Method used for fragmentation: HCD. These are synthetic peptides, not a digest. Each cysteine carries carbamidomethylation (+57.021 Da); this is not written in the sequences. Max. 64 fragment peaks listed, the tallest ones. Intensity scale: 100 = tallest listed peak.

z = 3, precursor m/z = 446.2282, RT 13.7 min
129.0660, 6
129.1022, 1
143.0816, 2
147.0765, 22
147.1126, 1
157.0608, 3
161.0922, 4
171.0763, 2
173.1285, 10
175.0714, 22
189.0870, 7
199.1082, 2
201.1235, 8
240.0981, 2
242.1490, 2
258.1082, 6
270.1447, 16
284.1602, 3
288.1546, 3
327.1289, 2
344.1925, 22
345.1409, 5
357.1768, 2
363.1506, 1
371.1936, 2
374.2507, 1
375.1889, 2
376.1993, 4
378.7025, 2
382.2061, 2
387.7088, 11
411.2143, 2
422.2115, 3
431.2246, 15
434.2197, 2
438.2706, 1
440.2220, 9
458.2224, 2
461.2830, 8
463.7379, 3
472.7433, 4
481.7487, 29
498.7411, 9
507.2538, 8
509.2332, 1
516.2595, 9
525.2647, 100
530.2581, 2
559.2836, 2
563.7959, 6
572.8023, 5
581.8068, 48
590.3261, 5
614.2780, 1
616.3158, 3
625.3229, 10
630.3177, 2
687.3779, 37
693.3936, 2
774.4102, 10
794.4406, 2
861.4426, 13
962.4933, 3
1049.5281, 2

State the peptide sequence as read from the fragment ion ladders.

The precursor sits at m/z 446.2282 with charge 3+, so the neutral mass is 1335.663 Da.

Beginning at water plus a proton (19.018), read the y ions from the C-terminus:
y1 147.1126: +128.0948 = K
y3 374.2507: +227.1381 = possibly A + R, or L/I + N, or Q + V
y4 461.2830: +87.0323 = S
y5 590.3261: +129.0431 = E
y6 687.3779: +97.0518 = P
y7 774.4102: +87.0323 = S
y8 861.4426: +87.0324 = S
y9 962.4933: +101.0507 = T
y10 1049.5281: +87.0348 = S
Last y -> MH+ (whole peptide): 287.14 = possibly M + R, or T + W

b-ion series, N-terminus onward, starting at 1.007 (a proton):
b2 175.0714: +174.0641 = perhaps S + S
b3 288.1546: +113.0832 = L/I
b4 375.1889: +87.0343 = S

Putting the steps together: [174.0641]LSTSSPES[227.1381]K. This is not a full sequence. Each L may be isoleucine.

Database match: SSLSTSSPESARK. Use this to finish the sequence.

- SS: calculated 174.064, observed 174.0641
- AR: calculated 227.138, observed 227.1381
The peptide's calculated mass is 1335.663 Da.

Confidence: high, 99%
Fragment matches:
y10^2 525.26
y11^2 581.81
y6 687.38
y9^2 481.75
a2 147.08
b2 175.07
y6^2 344.19
b3-18 270.14
y8^2 431.22
y8 861.44
y7^2 387.71
y12^2 625.32
y7 774.41
internal-SL-28 173.13
prec-18^3 440.22
y10-18^2 516.26
y4 461.28
internal-SL 201.12
internal-ST 189.09
y11-18^2 572.80
y5 590.33
y9-18^2 472.74
internal-ST-28 161.09
b3 288.15
y9 962.49
b2-18 157.06
y12-18^2 616.32
internal-ST-18 171.08
b5-18 458.22
y10 1049.53
y7-18^2 378.70
b4 375.19
b4-18 357.18
y1-18 129.10
internal-STSS 363.15
y1 147.11
y3 374.25